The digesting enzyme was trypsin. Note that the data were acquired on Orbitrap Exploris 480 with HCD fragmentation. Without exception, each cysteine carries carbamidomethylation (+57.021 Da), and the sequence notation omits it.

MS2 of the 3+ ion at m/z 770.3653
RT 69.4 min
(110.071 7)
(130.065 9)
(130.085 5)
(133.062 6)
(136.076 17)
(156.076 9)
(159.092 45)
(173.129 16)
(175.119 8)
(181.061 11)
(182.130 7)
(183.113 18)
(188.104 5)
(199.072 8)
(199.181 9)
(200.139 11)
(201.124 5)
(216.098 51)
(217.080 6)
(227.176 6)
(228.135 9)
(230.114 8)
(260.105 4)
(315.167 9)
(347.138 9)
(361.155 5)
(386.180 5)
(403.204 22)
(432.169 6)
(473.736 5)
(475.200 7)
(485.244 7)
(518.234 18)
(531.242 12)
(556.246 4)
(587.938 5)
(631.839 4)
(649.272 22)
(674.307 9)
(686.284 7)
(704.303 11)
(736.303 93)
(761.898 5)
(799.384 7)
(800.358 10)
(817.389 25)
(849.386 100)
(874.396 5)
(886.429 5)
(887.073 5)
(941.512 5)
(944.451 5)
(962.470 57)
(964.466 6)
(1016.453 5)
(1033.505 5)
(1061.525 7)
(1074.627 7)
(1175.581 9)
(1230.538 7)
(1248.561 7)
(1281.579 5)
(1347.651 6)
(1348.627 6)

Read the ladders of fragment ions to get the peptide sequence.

The precursor ion at m/z 770.3653 carries charge 3+, so its neutral mass is 2308.074 Da.

y series, C-terminal end first, starting from the mass of water plus a proton (19.018):
y1 175.119: +156.101 = R
y3 403.204: +228.085 = a gap (could be M + P, or N + N, in either order)
y4 518.234: +115.030 = D
y5 649.272: +131.038 = M
y6 736.303: +87.031 = S
y7 849.386: +113.083 = L/I
y8 962.470: +113.084 = L/I
y9 1061.525: +99.055 = V
y10 1175.581: +114.056 = N
The last y ion falls 1133.50 short of MH+, which corresponds to a gap of unknown composition

b series, read from the N-terminus, starting from a proton (1.007):
b2 216.098: +215.091 = a gap (could be N + T, or Q + S, in either order)
b3 347.138: +131.040 = M
b4 475.200: +128.062 = Q
b6 704.303: +229.103 = a gap (could be Q + T, in either order)
b7 817.389: +113.086 = L/I
b? 1248.561: +431.172 = a gap of unknown composition

b 817.389 plus y 1175.581 differs from the neutral mass plus two protons by 317.12 = a gap (could be M + W, in either order)

Result: <215.091>MQ<229.103>L<317.12>NVLLSMD<228.085>R, incomplete where a mass is shown. L stands for leucine or isoleucine, which have the same mass.

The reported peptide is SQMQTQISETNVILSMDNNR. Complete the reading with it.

215.091 Da is SQ, whose residues add up to 215.091.
229.103 Da is TQ, whose residues add up to 229.106.
317.12 Da is SET, whose residues add up to 317.122.
228.085 Da is NN, whose residues add up to 228.086.
Whole peptide: calculated 2308.079 Da, measured 2308.074.

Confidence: 99%
Fragment matches:
| m/z | ion |
|---|---|
| 175.119 | y1 +R |
| 403.204 | y3 +NN |
| 518.234 | y4 +D |
| 649.272 | y5 +M |
| 736.303 | y6 +S |
| 849.386 | y7 +L |
| 962.470 | y8 +I |
| 1061.525 | y9 +V |
| 1175.581 | y10 +N |
| 216.098 | b2 +SQ |
| 347.138 | b3 +M |
| 475.200 | b4 +Q |
| 704.303 | b6 +TQ |
| 817.389 | b7 +I |
| 1248.561 | b11 |
| 386.180 | y3-NH3 |
| 944.451 | y8-H2O |
| 199.072 | b2-NH3 |
| 686.284 | b6-H2O |
| 799.384 | b7-H2O |
| 800.358 | b7-NH3 |
| 1230.538 | b11-H2O |
| 188.104 | a2 |
| 173.129 | internal IS-CO |
| 183.113 | internal IS-H2O |
| 199.181 | internal IL-CO |
| 201.124 | internal IS |
| 217.080 | internal SE |
| 227.176 | internal IL |
| 230.114 | internal QT |
| 260.105 | internal QM |
| 315.167 | internal TNV |
| 361.155 | internal MQT |
| 432.169 | internal SETN |